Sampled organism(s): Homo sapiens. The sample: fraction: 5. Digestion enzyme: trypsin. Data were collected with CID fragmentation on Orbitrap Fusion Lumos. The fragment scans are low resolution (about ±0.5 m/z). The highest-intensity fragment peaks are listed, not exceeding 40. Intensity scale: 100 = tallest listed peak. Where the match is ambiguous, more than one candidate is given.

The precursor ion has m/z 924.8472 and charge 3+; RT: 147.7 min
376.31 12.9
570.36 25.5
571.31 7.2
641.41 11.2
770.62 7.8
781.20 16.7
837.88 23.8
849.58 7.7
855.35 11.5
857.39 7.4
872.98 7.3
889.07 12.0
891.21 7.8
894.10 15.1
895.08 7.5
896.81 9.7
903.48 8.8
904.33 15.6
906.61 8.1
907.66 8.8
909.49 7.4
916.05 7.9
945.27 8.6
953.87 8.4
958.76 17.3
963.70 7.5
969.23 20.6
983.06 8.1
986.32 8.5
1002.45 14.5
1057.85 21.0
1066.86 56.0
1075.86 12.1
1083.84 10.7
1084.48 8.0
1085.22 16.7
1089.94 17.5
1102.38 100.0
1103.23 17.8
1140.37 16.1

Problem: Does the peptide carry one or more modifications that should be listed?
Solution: Yes. The peptide carries the following: a TMT 6/10/11-plex tag on the N-terminus, a TMT 6/10/11-plex tag on K7 and a TMT 6/10/11-plex tag on K19.

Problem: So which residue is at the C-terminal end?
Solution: Residue: lysine (K).

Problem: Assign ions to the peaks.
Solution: 376.31 = y1 +K[TMT6plex]; 570.36 = y3 +PP; 641.41 = y4 +A; 770.62 = y5 +E; 857.39 = y6 +S; 986.32 = y7 +E; 781.20 = b10^2; 837.88 = b11^2 +L; 894.10 = b12^2 +I; 958.76 = b13^2 +E; 1002.45 = b14^2 +S; 1066.86 = b15^2 +E; 1102.38 = b16^2 +A; 571.31 = y3 iso1

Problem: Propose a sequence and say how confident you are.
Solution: [TMT6plex]-MEEAVGK[TMT6plex]VEELIESEAPPK[TMT6plex] (99%)

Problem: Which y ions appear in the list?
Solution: y1, y3, y4, y5, y6 and y7.

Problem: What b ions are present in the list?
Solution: b10, b11, b12, b13, b14, b15 and b16.